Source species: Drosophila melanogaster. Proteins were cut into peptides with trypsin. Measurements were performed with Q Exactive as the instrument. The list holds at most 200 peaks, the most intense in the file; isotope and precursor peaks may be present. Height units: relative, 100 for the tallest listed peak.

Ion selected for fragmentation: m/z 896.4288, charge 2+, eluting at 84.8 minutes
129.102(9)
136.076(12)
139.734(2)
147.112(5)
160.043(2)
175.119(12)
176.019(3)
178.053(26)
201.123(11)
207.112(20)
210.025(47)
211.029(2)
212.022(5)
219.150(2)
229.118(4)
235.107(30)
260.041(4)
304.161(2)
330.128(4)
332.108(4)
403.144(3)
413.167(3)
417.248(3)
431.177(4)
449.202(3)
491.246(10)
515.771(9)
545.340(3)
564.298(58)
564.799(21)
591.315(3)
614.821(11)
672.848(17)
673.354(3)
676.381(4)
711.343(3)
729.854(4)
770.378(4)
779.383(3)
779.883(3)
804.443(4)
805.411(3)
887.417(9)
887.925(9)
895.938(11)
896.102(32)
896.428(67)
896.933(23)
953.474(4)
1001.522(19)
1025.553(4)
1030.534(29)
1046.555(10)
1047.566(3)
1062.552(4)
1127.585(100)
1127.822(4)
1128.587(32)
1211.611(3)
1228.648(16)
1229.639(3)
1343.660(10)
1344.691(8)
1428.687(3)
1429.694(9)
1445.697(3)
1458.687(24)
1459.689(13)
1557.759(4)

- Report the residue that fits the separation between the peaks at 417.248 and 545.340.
  Observed difference: 128.092. Matching residue: lysine (K). Residue mass: 128.095.

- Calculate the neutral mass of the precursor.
  First m/z − 1.00728, then × 2: 1790.843 Da.

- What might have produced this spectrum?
  AYVDDTPPEQMKLER, probability 99%

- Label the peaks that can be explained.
  136.08 → imm(Y)
175.12 → y_1
207.11 → a_2
235.11 → b_2
304.16 → y_2
330.13 → int. VDD
332.11 → int. DDT
417.25 → y_3
431.18 → int. VDDT
449.20 → b_4
515.77 → y_8++
545.34 → y_4
564.30 → y_9++
564.80 → y_9++ iso1
614.82 → y_10++
676.38 → y_5
729.85 → y_12++
770.38 → y_13-H2O++
779.38 → y_13++
779.88 → y_13++ iso1
804.44 → y_6
896.43 → prec++
896.93 → prec++ iso1
1030.53 → y_8
1127.59 → y_9
1128.59 → y_9 iso1
1211.61 → y_10-NH3
1343.66 → y_11
1458.69 → y_12
1459.69 → y_12 iso1
1557.76 → y_13